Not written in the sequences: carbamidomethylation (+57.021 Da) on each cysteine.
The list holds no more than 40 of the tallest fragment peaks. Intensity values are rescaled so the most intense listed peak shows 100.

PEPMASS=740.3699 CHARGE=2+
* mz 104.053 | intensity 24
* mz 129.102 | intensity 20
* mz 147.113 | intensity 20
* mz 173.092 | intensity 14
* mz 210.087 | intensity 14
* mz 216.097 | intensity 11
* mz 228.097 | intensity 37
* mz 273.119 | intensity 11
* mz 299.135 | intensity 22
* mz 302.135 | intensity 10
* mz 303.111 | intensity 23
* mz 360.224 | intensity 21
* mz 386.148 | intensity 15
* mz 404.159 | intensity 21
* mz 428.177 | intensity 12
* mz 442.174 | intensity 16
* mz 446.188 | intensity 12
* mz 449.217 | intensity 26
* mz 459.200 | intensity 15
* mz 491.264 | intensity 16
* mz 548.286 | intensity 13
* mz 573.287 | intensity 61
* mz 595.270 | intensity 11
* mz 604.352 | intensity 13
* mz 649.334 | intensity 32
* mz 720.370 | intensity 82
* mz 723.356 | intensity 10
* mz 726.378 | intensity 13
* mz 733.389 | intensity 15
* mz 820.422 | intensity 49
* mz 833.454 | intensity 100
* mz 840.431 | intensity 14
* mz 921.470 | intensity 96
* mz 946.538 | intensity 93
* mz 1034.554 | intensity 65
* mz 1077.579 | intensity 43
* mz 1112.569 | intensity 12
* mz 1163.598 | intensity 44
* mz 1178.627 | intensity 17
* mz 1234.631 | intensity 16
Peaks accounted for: 104.053 is immonium M | 129.102 is y1-H2O | 147.113 is y1 | 173.092 is TA internal | 228.097 is b3-H2O | 299.135 is b4-H2O | 302.135 is TAE internal | 360.224 is y4 | 428.177 is b5-H2O | 446.188 is b5 | 491.264 is y5 | 604.352 is y6 | 733.389 is y7 | 820.422 is y8 | 921.470 is y9 | 1034.554 is y10 | 1163.598 is y11 | 1234.631 is y12
Suggested sequence: GSTAELTSELMGGVK
Certainty: 0.99
Mods: none; Formula: C61H106N16O24S; Share of listed intensity explained: 44%; Order taken from the database: G1-T3, G12-V14
Further peaks fit a co-eluting peptide: MGNTMLLATVCAAK (2+, m/z 740.87): 303.111 is b3 | 404.159 is b4 | 449.217 is y4 | 548.286 is y5 | 649.334 is y6 | 720.370 is y7 | 833.454 is y8 | 946.538 is y9 | 1077.579 is y10 | 1178.627 is y11

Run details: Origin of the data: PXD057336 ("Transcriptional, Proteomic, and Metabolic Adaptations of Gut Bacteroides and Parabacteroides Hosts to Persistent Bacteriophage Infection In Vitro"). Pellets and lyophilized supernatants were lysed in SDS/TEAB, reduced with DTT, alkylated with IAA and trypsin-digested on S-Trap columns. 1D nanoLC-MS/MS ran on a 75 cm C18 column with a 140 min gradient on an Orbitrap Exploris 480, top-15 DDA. Proteolysis: trypsin. These are HCD spectra acquired on Orbitrap Exploris 480.